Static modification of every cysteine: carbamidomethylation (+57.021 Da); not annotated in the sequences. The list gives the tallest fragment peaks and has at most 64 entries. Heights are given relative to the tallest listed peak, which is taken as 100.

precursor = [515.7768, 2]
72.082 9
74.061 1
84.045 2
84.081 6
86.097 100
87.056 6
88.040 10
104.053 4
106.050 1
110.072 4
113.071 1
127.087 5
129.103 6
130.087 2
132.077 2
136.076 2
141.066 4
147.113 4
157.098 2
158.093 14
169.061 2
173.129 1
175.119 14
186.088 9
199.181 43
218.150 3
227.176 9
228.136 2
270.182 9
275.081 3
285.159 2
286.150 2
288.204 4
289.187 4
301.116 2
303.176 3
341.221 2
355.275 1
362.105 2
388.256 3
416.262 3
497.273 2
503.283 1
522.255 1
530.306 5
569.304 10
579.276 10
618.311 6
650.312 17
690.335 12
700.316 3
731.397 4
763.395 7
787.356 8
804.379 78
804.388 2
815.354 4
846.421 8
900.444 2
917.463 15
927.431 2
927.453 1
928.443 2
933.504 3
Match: IINCNLQR
Certainty: firm, 99%
Next best: none found
Mods: only the fixed ones; Formula: C42H75N15O13S; Mass error: +0.1 ppm; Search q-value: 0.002; Order not shown by the fragments: none
Peak annotations:
72.082 9 ?
74.061 1 ?
84.045 2 imm(Q-NH3)
84.081 6 ?
86.097 100 imm(L/I)
87.056 6 imm(N)
88.040 10 ?
104.053 4 ?
106.050 1 ?
110.072 4 ?
113.071 1 ?
127.087 5 ?
129.103 6 ?
130.087 2 ?
132.077 2 ?
136.076 2 ?
141.066 4 ?
147.113 4 ?
157.098 2 ?
158.093 14 y1-NH3
169.061 2 ?
173.129 1 ?
175.119 14 y1
186.088 9 ?
199.181 43 a2
218.150 3 ?
227.176 9 b2
228.136 2 int(IN)
270.182 9 ?
275.081 3 int(NC)
285.159 2 ?
286.150 2 y2-NH3
288.204 4 ?
289.187 4 ?
301.116 2 ?
303.176 3 y2
341.221 2 b3
355.275 1 ?
362.105 2 ?
388.256 3 ?
416.262 3 y3
497.273 2 ?
503.283 1 ?
522.255 1 ?
530.306 5 y4
569.304 10 ?
579.276 10 ?
618.311 6 ?
650.312 17 ?
690.335 12 y5
700.316 3 ?
731.397 4 ?
763.395 7 ?
787.356 8 y6-NH3
804.379 78 y6
804.388 2 ?
815.354 4 ?
846.421 8 ?
900.444 2 y7-NH3
917.463 15 y7
927.431 2 ?
927.453 1 ?
928.443 2 ?
933.504 3 ?

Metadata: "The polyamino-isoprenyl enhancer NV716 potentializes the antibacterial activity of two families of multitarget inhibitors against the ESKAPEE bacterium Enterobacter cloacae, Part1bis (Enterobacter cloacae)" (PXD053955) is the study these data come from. Organism(s): Enterobacter cloacae. Protease used: trypsin. The spectra were recorded on Q Exactive Plus. Charge deconvolution was applied to those fragments whose charge was readable.